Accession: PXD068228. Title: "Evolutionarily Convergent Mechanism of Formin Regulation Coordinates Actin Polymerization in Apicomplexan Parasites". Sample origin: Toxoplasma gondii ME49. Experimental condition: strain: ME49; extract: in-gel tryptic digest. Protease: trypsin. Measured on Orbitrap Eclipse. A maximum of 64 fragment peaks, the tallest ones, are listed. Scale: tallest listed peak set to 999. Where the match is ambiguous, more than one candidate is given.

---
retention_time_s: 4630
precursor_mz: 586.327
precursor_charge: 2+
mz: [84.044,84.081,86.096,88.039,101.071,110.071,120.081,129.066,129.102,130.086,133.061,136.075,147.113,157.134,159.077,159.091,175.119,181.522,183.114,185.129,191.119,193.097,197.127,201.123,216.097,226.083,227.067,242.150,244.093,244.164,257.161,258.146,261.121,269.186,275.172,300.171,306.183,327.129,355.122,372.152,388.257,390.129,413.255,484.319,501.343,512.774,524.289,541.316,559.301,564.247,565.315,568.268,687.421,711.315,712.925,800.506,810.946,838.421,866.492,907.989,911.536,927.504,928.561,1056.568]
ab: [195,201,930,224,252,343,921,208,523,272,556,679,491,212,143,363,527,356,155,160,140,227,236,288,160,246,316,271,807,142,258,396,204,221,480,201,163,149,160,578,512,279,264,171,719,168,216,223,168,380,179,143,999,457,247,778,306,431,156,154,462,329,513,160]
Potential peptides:
1. DQQLWLLQK [99%]
PTMs: none; Formula: C54H86N14O15; Share of listed intensity explained: 55%; Bond coverage: 7 of 8; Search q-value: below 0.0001; From protein: Pre-mRNA-splicing factor 38 (TGME49_266030, S8GGV4); Position in protein: 207-215; Taxon: Toxoplasma gondii; Precursor neutral mass: 1170.639 Da
Fragment matches:
147.113  y1+
275.172  y2+
388.257  y3+
501.343  y4+
687.421  y5+
800.506  y6+
928.561  y7+
244.093  b2+
372.152  b3+
129.102  y1-H2O+
130.086  y1-NH3+
257.161  y2-H2O+
258.146  y2-NH3+
484.319  y4-NH3+
911.536  y7-NH3+
226.083  b2-H2O+
227.067  b2-NH3+
355.122  b3-NH3+
88.039  a1+
216.097  a2+
242.150  internal-QL
300.171  internal-LW
413.255  internal-LWL
541.316  internal-QLWL
84.044  Imm-Q-NH3
84.081  Imm-K-NH3
86.096  Imm-L/I
101.071  Imm-Q
159.091  Imm-W